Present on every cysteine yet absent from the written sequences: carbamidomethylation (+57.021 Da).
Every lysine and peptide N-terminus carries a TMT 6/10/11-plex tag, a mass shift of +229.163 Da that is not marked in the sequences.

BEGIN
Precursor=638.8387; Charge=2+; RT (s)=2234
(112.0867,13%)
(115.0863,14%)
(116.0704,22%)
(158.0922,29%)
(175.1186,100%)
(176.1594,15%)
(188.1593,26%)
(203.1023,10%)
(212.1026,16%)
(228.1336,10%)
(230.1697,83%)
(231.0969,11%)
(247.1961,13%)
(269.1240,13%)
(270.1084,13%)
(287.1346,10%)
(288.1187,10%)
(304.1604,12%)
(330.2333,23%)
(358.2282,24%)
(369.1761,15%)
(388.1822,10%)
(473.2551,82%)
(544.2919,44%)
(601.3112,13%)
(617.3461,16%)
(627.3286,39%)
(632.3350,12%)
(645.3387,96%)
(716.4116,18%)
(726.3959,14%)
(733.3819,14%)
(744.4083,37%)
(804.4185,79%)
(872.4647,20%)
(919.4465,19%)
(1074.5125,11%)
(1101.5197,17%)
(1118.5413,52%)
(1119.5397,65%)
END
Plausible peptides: {"QDATVQTER": "99%"}
Modified residues: only the fixed ones
Formula: C49[13C]4H90N15[15N]O20
Monoisotopic mass: 1275.6622 Da
Explained intensity: 74%
Protein's organism: Homo sapiens
Peaks accounted for: 175.1186 = y1 | 645.3387 = b4 | 230.1697 = cleaved tag | 473.2551 = b2 | 804.4185 = y7 | 544.2919 = b3 | 627.3286 = b4-H2O | 744.4083 = b5 | 158.0922 = y1-NH3 | 358.2282 = b1 | 330.2333 = a1 | 872.4647 = b6 | 919.4465 = y8 | 716.4116 = a5 | 617.3461 = a4 | 726.3959 = b5-H2O | 733.3819 = y6 | 270.1084 = int(DAT-H2O) | 112.0867 = imm. R-NH3 | 632.3350 = y5 | 304.1604 = y2 | 231.0969 = int(TE) | 228.1336 = int(VQ) | 287.1346 = y2-NH3 | 388.1822 = y3-NH3 | 288.1187 = int(DAT) | 203.1023 = int(TE-CO)

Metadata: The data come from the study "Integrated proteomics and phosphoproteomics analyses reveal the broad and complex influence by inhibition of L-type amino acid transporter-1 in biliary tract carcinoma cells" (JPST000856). The sample was prepared from Homo sapiens. The sample: strain: KKU-100; material: biliary tract cancer cells; extract: whole proteome. Proteolytic enzyme: trypsin. The instrument used was Q Exactive.